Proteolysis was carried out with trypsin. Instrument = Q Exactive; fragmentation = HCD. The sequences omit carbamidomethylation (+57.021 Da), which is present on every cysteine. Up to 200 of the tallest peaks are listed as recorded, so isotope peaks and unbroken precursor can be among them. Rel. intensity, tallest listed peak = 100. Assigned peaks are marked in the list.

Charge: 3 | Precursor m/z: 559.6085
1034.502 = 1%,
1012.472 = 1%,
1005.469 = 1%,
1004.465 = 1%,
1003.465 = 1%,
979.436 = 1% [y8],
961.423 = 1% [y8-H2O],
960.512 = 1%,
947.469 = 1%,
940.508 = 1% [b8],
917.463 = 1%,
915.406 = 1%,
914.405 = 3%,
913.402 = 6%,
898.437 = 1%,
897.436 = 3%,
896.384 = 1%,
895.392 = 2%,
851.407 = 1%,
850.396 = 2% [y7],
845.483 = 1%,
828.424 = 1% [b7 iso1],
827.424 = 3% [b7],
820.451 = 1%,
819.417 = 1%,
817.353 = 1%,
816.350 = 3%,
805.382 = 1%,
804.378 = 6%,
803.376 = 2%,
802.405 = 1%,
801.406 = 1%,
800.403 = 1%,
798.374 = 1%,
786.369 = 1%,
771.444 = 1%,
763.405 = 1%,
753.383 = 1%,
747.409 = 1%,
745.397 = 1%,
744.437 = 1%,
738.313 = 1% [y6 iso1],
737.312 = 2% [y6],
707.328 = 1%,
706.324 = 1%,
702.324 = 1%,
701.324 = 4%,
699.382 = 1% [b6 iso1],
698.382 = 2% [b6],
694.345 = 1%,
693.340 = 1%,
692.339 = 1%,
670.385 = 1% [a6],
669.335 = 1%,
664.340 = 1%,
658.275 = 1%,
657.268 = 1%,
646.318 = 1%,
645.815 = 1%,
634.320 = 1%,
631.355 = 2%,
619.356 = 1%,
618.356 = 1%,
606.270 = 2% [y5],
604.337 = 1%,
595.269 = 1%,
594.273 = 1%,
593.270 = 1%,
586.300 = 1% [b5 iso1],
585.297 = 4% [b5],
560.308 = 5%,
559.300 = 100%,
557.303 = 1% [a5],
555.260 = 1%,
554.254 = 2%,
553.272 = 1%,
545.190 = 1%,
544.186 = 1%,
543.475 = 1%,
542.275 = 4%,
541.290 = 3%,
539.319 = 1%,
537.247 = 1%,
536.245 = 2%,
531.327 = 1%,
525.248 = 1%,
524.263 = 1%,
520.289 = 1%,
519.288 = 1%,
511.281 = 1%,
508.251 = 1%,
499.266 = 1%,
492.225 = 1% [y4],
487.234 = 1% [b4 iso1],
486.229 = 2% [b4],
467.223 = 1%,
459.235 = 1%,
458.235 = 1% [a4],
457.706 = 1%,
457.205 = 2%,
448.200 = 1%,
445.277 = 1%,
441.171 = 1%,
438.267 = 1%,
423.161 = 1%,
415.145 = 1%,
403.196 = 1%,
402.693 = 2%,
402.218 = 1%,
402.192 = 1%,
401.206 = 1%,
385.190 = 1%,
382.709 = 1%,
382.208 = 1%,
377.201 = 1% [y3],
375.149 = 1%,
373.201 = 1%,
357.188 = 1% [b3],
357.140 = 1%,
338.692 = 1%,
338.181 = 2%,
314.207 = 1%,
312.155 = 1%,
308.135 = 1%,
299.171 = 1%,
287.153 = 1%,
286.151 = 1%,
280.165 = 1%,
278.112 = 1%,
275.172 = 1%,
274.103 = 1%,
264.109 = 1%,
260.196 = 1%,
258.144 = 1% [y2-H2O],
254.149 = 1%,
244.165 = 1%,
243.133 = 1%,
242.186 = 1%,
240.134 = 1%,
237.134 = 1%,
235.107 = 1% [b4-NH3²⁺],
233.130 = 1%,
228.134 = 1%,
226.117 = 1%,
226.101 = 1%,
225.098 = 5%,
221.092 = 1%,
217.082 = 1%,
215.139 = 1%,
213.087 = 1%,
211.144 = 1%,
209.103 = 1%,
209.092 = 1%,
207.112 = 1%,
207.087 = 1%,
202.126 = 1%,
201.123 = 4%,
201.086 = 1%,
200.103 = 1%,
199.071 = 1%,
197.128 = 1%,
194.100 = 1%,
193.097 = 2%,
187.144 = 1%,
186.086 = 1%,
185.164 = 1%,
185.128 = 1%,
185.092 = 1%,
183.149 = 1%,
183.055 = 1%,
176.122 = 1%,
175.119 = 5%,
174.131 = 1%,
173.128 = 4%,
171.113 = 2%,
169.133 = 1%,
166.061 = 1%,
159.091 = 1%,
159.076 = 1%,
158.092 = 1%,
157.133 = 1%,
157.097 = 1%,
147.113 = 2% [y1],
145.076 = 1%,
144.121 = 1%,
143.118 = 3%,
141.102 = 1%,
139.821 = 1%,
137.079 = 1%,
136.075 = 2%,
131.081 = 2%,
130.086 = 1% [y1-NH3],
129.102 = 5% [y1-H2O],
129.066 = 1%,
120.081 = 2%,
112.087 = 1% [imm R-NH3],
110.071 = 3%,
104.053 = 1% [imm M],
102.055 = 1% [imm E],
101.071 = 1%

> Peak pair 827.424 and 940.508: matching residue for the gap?
A difference of 113.084 is observed; it matches leucine or isoleucine (L/I), residue mass 113.084.

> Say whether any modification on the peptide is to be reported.
Modifications to report: none.

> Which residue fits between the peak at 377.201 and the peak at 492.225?
Spacing 115.024 -> aspartate (D), residue mass 115.027.

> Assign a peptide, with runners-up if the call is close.
AREEVIELMNDTEK - very strong

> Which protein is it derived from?
Nesprin-1 (SYNE1, Q8NF91), residues 5109 to 5122.

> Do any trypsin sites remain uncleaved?
Count: 1. Location: after R2.

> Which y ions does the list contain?
y1, y3, y4, y5, y6, y7 and y8.

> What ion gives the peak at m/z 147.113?
Peak m/z 147.113 -> y1: the last residue (K), charge 1+.